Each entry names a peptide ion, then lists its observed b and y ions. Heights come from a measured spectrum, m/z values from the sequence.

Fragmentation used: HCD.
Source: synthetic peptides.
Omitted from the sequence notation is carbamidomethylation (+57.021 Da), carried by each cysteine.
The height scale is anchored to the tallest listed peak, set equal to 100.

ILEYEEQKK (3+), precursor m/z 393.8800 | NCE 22
147.113 2 y1
202.137 1 y3++
227.175 10 b2
266.658 1 y4++
275.208 1 y2
331.179 1 y5++
403.266 2 y3
412.711 13 y6++
477.232 52 y7++
519.281 1 b4
532.309 4 y4
533.774 100 y8++
648.324 1 b5
661.352 7 y5
824.415 14 y6
953.457 2 y7

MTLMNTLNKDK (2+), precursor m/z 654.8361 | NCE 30
147.113 21 y1
233.095 55 b2
262.140 21 y2
346.180 32 b3
390.235 13 y3
482.250 25 y8++
504.278 22 y4
538.792 69 y9++
589.316 55 y10++
591.263 2 b5
617.362 16 y5
692.311 2 b6
718.409 31 y6
832.452 98 y7
963.493 100 y8
1076.577 76 y9
1162.559 9 b10
1177.625 24 y10

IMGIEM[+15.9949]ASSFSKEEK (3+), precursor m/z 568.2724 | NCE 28
147.113 21 y1
203.103 1 y3++
245.132 15 b2
276.155 6 y2
302.153 4 b3
405.198 1 y3
533.293 2 y4
580.269 4 y10++
620.325 4 y5
644.790 15 y11++
701.332 5 y12++
714.331 1 b13++
729.843 100 y13++
767.393 5 y6
795.363 46 y14++
854.425 4 y7
941.457 7 y8
1012.495 5 y9
1159.530 3 y10

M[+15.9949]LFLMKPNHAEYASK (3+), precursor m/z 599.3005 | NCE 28
147.113 8 y1
234.145 7 y2
261.127 26 b2
305.182 4 y3
403.196 3 y7++
408.195 21 b3
460.217 1 y8++
468.245 4 y4
496.259 1 b8++
508.743 14 y9++
521.279 4 b4
564.788 2 b9++
572.791 18 y10++
597.288 6 y5
600.307 2 b10++
638.311 26 y11++
652.320 2 b5
664.828 1 b11++
668.325 9 y6
694.853 44 y12++
746.360 2 b12++
768.387 100 y13++
781.878 2 b13++
805.384 3 y7
824.929 10 y14++
919.427 2 y8
991.510 1 b8
1016.480 24 y9
1144.575 3 y10
1275.615 1 y11

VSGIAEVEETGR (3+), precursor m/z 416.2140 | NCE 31
175.119 54 y1
187.108 40 b2
232.140 36 y2
244.129 23 b3
333.188 41 y3
357.213 19 b4
428.250 23 b5
462.231 90 y4
557.293 33 b6
591.273 100 y5
690.342 23 y6
819.384 12 y7
890.421 21 y8

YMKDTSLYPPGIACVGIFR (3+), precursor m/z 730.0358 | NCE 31
175.119 4 y1
212.107 1 b3++
295.111 1 b2
322.187 1 y2
492.293 5 y4
538.233 2 b4
545.297 23 y10++
591.361 3 y5
593.824 100 y11++
639.281 1 b5
675.355 1 y12++
726.313 2 b6
751.392 6 y6
822.429 12 y7
839.397 9 b7
935.513 2 y8
992.535 6 y9
1002.460 13 b8
1089.587 24 y10
1186.640 7 y11
1253.587 1 b11

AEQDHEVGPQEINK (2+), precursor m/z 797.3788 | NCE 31
147.113 24 y1
201.087 6 b2
261.156 100 y2
374.240 39 y3
503.282 17 y4
546.241 17 b10++
575.796 31 y10++
581.231 37 b5
610.763 32 b11++
633.310 7 y11++
697.339 25 y12++
710.274 100 b6
728.394 23 y6
761.860 7 y13++
785.415 81 y7
809.342 95 b7
866.364 46 b8
884.484 44 y8
1013.526 30 y9
1091.475 19 b10
1150.585 21 y10
1220.518 57 b11
1265.612 17 y11
1333.602 24 b12

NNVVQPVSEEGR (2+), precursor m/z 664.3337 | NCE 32
175.119 2 y1
229.093 81 b2
232.140 6 y2
328.162 72 b3
361.183 5 y3
387.193 2 y7++
427.230 9 b4
490.226 2 y4
555.289 1 b5
577.258 8 y5
676.326 4 y6
773.379 100 y7
901.437 46 y8
1000.506 72 y9
1099.574 11 y10

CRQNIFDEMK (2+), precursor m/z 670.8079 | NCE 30
147.113 78 y1
278.153 58 y2
317.139 6 b2
407.196 23 y3
467.714 10 b7++
522.223 10 y4
532.235 6 b8++
669.291 12 y5
672.325 29 b5
819.393 26 b6
934.420 72 b7
1063.463 100 b8
1194.503 36 b9

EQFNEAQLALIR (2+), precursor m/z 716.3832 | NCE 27
175.119 29 y1
258.108 44 b2
288.203 27 y2
401.287 45 y3
405.177 7 b3
472.324 51 y4
514.298 2 y9++
519.220 4 b4
585.408 46 y5
587.833 8 y10++
648.262 6 b5
651.862 3 y11++
713.467 58 y6
719.299 3 b6
784.504 100 y7
847.358 2 b7
913.547 43 y8
960.442 2 b8
1027.589 64 y9
1031.479 2 b9
1144.563 1 b10
1174.658 87 y10

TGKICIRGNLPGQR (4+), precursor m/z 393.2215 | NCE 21
159.076 1 b2
175.119 3 y1
229.130 47 y4++
285.672 1 y5++
287.171 1 b3
303.178 4 y2
334.183 3 b9+++
360.199 38 y3
400.255 1 b4
415.239 1 b7++
428.572 1 y11+++
443.750 1 b8++
449.254 1 y8++
457.252 59 y4
471.270 2 y12+++
490.277 21 y13+++
500.771 100 b9++
505.796 1 y9++
557.313 41 b10++
560.286 1 b5
585.812 2 y10++
642.354 4 y11++
673.370 1 b6
1000.536 1 b9

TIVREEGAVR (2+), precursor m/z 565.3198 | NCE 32
175.119 100 y1
215.139 39 b2
274.187 3 y2
314.207 4 b3
402.246 44 y4
408.720 5 y7++
428.730 6 b8++
458.254 11 y8++
470.309 12 b4
478.264 3 b9++
514.796 4 y9++
531.289 20 y5
599.351 10 b5
660.331 31 y6
728.394 29 b6
785.415 8 b7
856.452 51 b8
955.521 57 b9